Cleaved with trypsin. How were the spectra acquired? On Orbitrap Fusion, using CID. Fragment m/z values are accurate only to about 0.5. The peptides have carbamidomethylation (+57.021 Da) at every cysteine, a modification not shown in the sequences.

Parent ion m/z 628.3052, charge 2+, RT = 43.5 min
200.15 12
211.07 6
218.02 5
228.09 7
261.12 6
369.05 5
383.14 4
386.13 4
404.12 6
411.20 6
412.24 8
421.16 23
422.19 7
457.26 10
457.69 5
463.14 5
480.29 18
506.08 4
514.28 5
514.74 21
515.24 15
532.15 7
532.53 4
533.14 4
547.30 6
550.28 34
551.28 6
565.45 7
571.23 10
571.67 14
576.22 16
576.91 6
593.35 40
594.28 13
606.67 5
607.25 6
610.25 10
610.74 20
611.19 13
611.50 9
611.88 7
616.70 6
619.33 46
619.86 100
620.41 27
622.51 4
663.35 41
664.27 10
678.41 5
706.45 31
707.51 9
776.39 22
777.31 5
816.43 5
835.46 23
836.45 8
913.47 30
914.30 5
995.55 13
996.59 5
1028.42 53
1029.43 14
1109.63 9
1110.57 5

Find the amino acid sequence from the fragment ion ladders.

Neutral precursor mass: 1254.596 Da, from m/z 628.3052 at charge 2+.

y ladder, read from the C-terminal end, beginning with water plus a proton (19.018):
y2 261.12: +242.10 = a gap that could be E + L/I, or K/Q + N
y3 421.16: +160.04 = C(+57.02)
y4 550.28: +129.12 = E
y5 663.35: +113.07 = L/I
y6 776.39: +113.04 = L/I
y7 913.47: +137.08 = H
y8 1028.42: +114.95 = D
The gap from the last y ion to the whole peptide (MH+) is 227.18, which corresponds to a gap that could be A + R, or K/Q + V, or L/I + N

b-ion series, N-terminus onward, starting at 1.007 (a proton):
b2 228.09: +227.08 = a gap that could be A + R, or K/Q + V, or L/I + N
b4 480.29: +252.20 = a gap that could be D + H
b5 593.35: +113.06 = L/I
b6 706.45: +113.10 = L/I
b7 835.46: +129.01 = E
b8 995.55: +160.09 = C(+57.02)
b9 1109.63: +114.08 = N
MH+ minus water minus the last b ion: 127.96 = K/Q

What the steps support is [gap 227.08]DHLLECN(K/Q); they leave the rest open. Any L could be I.

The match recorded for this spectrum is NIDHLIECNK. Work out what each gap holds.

227.08: NI, 227.127 by calculation
Its calculated mass is 1254.603 Da, and the precursor gives 1254.596.

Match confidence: 99%
Explained peaks: 200.15 -> a2; 211.07 -> b2-NH3; 228.09 -> b2; 261.12 -> y2; 404.12 -> y3-NH3; 421.16 -> y3; 422.19 -> y3 isotope; 457.26 -> y7(2+); 463.14 -> b4-NH3; 480.29 -> b4; 514.74 -> y8(2+); 550.28 -> y4; 551.28 -> y4 isotope; 571.67 -> y9(2+); 576.22 -> b5-NH3; 593.35 -> b5; 594.28 -> b5 isotope; 619.33 -> precursor-H2O(2+); 663.35 -> y5; 664.27 -> y5 isotope; 678.41 -> a6; 706.45 -> b6; 707.51 -> b6 isotope; 776.39 -> y6; 777.31 -> y6 isotope; 835.46 -> b7; 836.45 -> b7 isotope; 913.47 -> y7; 914.30 -> y7 isotope; 995.55 -> b8; 996.59 -> b8 isotope; 1028.42 -> y8; 1029.43 -> y8 isotope; 1109.63 -> b9; 1110.57 -> b9 isotope